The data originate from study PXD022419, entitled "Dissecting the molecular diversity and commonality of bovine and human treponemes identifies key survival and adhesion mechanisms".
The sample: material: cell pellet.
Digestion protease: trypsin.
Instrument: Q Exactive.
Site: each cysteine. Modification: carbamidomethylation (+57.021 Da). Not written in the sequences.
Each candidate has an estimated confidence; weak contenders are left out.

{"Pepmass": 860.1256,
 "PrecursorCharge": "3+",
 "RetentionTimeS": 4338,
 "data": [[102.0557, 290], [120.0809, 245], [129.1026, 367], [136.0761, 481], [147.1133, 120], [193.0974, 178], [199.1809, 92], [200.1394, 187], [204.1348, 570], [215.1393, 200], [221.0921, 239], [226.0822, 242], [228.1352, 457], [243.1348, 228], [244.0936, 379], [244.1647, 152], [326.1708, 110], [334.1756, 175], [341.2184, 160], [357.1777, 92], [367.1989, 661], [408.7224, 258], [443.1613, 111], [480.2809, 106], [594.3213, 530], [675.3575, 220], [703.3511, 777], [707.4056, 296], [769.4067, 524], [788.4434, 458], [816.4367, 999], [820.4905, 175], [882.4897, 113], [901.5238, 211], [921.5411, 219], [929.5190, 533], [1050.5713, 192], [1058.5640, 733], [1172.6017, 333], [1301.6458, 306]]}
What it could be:
#1 RPGTYQLLENENLETLINLYGK - firm, 99%
Modifications: none
Elemental formula: C115H184N30O37
Error: +4.3 ppm
Intensity explained: 89%
Bond coverage: 15 of 21
Order not shown by the fragments: R1-Q6, N12-L13
Peak assignments:
mz,ion
816.44,b7
703.35,b6
1058.56,b9
367.20,y3
204.13,y2
929.52,b8
594.32,y5
136.08,Y immonium
788.44,a7
228.14,internal NL
244.09,internal EN
129.10,y1-H2O
1172.60,b10
1301.65,b11
707.41,y6
102.06,E immonium
408.72,b7 2+
226.08,internal EN-H2O
221.09,internal YG
243.13,internal LE
675.36,a6
921.54,y8
901.52,a8
215.14,internal TL
1050.57,y9
200.14,internal NL-CO
193.10,internal YG-CO
820.49,y7
334.18,internal LYG
341.22,internal LIN
147.11,y1
480.28,y4
357.18,internal LEN